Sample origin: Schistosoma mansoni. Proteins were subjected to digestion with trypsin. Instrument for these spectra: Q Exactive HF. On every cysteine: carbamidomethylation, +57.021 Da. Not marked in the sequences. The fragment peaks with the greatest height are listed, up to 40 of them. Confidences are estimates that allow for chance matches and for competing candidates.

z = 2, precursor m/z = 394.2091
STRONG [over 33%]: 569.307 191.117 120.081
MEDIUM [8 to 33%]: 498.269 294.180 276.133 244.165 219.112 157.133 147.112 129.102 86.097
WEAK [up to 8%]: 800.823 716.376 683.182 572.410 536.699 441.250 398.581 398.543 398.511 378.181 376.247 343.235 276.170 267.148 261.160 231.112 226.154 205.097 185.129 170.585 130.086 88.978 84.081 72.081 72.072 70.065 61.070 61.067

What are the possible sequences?
AFAGFFK
Reliability: 99%

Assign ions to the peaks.
  147.11 y1
  294.18 y2
  441.25 y3
  498.27 y4
  569.31 y5
  716.38 y6
  219.11 b2
  129.10 y1-H2O
  130.09 y1-NH3
  276.17 y2-H2O
  191.12 a2
  205.10 int(GF)
  276.13 int(FAG)
  84.08 immonium K-NH3
  120.08 immonium F

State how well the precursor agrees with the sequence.
That is an error of -3.6 ppm, since the calculated m/z is 394.2105.